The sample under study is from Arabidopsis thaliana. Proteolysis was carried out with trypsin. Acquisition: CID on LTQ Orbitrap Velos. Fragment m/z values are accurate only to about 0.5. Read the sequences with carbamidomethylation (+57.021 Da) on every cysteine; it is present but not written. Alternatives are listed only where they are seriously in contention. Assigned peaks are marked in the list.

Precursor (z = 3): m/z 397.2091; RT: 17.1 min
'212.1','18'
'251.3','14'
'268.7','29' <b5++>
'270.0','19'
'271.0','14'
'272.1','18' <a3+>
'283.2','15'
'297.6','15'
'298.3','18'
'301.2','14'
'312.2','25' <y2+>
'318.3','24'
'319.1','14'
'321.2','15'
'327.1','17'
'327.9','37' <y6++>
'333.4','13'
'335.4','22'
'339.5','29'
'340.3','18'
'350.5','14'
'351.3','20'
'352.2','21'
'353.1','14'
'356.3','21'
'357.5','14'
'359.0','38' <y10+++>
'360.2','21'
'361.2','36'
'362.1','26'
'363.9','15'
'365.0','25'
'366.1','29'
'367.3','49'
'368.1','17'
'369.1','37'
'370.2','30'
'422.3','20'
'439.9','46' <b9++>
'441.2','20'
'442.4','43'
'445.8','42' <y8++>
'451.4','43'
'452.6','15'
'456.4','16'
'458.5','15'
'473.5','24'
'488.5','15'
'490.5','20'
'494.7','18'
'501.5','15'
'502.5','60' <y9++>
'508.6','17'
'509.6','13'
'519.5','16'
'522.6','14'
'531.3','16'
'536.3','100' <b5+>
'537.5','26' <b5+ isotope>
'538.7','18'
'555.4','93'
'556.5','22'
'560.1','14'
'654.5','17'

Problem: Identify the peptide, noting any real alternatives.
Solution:
- DALHVGGVEHR	confident